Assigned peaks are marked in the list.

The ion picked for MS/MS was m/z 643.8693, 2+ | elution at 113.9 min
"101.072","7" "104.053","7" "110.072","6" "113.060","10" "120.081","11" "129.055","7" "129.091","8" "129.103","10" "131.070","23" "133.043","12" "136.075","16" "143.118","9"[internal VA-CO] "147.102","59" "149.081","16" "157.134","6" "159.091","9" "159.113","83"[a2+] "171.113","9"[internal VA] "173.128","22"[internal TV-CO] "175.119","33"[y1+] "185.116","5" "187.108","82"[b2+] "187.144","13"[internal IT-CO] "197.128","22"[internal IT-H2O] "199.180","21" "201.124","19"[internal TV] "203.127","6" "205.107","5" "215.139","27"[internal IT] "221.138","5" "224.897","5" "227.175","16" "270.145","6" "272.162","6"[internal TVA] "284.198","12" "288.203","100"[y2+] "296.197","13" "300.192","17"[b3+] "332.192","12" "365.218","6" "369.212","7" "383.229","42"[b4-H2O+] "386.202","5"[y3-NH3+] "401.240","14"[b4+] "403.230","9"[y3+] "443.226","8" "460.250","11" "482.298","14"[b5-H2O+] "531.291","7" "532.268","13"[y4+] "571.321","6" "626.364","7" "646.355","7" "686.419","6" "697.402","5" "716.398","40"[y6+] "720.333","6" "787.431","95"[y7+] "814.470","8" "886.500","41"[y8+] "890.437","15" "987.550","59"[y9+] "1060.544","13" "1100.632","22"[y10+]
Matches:
- SVITVAALEDLR (0.99)
Mods: none
Molecular formula: C56H99N15O19
Calculated monoisotopic mass: 1285.7242 Da
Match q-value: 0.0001
Protein match: AAA+ ATPase domain-containing protein (CHLRE_14g627576v5, A0A2K3CYE9)
Position in protein: 2151-2162
Species: Chlamydomonas reinhardtii

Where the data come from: Taxonomy: Chlamydomonas reinhardtii. Sample conditions: strain: 21gr (CC-1690, mt+); genotype: wild type; material: cilia. Digested with trypsin. Acquisition: HCD on Q Exactive HF.